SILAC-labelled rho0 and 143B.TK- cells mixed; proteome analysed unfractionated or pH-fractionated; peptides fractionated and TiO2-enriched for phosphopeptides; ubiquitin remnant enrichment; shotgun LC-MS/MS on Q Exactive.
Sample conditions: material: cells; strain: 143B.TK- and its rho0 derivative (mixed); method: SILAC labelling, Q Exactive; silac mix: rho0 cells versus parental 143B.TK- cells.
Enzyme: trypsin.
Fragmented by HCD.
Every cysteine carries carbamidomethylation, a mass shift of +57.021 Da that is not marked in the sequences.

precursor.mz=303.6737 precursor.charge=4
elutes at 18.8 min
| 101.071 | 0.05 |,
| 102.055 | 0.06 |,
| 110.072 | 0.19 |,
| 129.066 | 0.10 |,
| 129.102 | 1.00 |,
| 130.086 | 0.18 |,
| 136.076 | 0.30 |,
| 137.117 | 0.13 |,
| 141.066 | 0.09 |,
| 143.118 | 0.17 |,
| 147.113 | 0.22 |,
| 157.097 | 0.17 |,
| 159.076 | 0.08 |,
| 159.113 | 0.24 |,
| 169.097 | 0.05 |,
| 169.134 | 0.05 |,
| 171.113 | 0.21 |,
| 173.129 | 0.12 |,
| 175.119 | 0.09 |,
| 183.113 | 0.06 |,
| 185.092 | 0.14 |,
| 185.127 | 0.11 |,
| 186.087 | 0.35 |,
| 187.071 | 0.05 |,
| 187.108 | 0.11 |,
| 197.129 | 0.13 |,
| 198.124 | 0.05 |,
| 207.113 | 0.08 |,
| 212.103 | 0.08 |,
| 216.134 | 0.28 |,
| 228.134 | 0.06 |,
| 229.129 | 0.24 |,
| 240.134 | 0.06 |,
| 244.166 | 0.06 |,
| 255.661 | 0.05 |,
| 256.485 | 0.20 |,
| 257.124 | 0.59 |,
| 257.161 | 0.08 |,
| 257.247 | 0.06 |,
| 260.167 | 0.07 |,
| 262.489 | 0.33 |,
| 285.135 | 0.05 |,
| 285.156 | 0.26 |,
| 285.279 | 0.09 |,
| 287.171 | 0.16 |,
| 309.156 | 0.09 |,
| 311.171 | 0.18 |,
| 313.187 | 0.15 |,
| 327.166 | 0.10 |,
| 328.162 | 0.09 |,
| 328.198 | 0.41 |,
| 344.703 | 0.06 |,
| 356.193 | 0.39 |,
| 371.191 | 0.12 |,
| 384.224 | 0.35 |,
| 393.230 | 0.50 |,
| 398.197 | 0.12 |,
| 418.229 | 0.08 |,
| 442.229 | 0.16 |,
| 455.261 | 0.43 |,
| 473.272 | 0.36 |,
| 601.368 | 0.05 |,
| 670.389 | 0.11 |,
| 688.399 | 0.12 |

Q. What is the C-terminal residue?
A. Lysine, symbol K.

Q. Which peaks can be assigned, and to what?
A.
147.113	y1 +K
473.272	y5
601.368	y6 +K
688.399	y7 +S
344.703	y7 2+
393.230	y8 2+ +P
262.489	y8 3+
171.113	b2 +VA
228.134	b3 +G
285.156	b4 +G
356.193	b5 +A
129.102	y1-H2O
130.086	y1-NH3
287.171	y3-H2O
455.261	y5-H2O
670.389	y7-H2O
384.224	y8-H2O 2+
143.118	a2
257.161	a4
328.198	a5
186.087	int(AGG)
240.134	int(AAP)
257.124	int(AGGA)
313.187	int(PSK)
327.166	int(AAPS)

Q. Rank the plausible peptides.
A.
1) VAGGAAPSKPASAK, probability 99%

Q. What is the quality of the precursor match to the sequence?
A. Calculation gives m/z 303.6740, hence an error of -1.1 ppm.